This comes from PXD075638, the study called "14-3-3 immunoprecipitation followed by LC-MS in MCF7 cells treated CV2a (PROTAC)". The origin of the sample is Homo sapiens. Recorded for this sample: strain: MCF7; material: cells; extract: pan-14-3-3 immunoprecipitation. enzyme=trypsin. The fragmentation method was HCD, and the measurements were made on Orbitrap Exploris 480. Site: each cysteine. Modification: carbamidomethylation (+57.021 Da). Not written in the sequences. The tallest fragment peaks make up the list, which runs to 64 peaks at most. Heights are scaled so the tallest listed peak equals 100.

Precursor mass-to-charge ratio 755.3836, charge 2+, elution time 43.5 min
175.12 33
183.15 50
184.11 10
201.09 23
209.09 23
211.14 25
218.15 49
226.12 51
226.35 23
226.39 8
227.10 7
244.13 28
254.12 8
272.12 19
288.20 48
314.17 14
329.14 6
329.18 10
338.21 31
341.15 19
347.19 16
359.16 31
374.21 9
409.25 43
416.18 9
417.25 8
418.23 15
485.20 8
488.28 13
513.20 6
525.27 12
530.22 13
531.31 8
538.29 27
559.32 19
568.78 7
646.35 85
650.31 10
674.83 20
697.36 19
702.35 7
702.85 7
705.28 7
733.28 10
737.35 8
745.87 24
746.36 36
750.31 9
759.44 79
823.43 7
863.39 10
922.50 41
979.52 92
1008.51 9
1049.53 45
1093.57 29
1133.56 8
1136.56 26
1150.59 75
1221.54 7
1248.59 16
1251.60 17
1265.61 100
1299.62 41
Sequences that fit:
1) PIYSPEKVEEYR [75%]
What each peak is: 175.12 is y1, 823.43 is y6, 1049.53 is y8, 525.27 is y8++, 1136.56 is y9, 568.78 is y9++, 1299.62 is y10, 650.31 is y10++, 211.14 is b2, 374.21 is b3, 183.15 is a2